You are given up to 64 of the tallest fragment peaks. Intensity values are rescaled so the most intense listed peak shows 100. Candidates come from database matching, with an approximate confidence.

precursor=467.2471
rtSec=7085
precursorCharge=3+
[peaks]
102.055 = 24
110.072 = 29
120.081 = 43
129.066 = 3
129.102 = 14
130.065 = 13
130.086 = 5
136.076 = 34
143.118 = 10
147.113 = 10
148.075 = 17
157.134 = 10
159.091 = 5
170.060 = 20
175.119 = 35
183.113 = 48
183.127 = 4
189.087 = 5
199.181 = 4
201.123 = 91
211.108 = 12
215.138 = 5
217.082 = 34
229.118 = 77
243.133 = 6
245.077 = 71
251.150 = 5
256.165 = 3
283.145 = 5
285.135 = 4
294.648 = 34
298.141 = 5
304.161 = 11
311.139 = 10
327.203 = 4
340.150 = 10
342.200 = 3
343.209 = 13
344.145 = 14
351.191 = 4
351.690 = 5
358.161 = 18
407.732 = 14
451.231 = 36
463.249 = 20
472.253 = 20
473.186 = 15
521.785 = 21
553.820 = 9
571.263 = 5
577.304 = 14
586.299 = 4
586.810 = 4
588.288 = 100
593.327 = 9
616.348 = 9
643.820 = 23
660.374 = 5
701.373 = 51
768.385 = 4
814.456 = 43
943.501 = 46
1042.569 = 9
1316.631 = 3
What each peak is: 102.055: imm(E), 110.072: imm(H), 120.081: imm(F), 175.119: y1, 201.123: a2, 211.108: b2-H2O, 215.138: int EL-CO, 217.082: int DE-CO, 229.118: b2, 243.133: int EL, 245.077: int DE, 251.150: int IH, 285.135: int HF, 294.648: y4++, 304.161: y2, 340.150: b3-H2O, 342.200: int VEL, 344.145: int DEV, 351.191: y5++, 358.161: b3, 407.732: y6++, 451.231: y3, 463.249: y7-H2O++, 472.253: y7++, 473.186: int DEVE, 521.785: y8++, 571.263: y4-NH3, 577.304: y9-H2O++, 588.288: y4, 643.820: y10++, 701.373: y5, 814.456: y6, 943.501: y7, 1042.569: y8
Proposed peptide: LDEVELIHFER
Confidence: firm, 99%
PTMs: none; Formula: C63H98N16O20; Mass error: +3.7 ppm; Protein match: FACT complex subunit SPT16 (SUPT16H, Q9Y5B9); Residues: 837-847; Stretches of unproven order: none

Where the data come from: Species of origin: Homo sapiens. The fragments were produced by HCD.